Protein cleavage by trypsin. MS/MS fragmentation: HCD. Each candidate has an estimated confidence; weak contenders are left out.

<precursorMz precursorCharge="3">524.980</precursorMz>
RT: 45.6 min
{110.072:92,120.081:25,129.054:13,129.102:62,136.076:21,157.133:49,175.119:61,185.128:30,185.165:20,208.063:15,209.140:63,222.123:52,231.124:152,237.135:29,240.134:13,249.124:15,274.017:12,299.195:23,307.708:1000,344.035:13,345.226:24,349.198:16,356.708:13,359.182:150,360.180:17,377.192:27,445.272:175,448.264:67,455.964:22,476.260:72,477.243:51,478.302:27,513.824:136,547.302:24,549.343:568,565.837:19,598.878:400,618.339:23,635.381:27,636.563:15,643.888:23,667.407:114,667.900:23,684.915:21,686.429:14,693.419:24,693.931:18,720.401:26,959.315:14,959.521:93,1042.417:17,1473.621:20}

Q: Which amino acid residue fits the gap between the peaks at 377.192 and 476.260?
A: Taking the difference yields 99.068, in agreement with valine (V), residue mass 99.068.

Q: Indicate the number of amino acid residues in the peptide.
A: Length: 14 residues.

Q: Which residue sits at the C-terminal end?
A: Residue: arginine (R).

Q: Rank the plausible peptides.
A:
#1 [-17.0265]-QKHVAALLDIRGLR | 90%

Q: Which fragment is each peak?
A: 175.119 y1; 345.226 y3; 307.708 y5²⁺; 478.302 y8²⁺; 513.824 y9²⁺; 549.343 y10²⁺; 598.878 y11²⁺; 667.407 y12²⁺; 445.272 y12³⁺; 240.134 b2; 377.192 b3; 476.260 b4; 547.302 b5; 618.339 b6; 959.521 b9; 299.195 y5-NH3²⁺; 356.708 y6-NH3²⁺; 222.123 b2-H2O; 359.182 b3-H2O; 349.198 a3; 448.264 a4; 157.133 internal AL-CO; 185.128 internal AL; 209.140 internal HV-CO; 237.135 internal HV; 110.072 imm(H)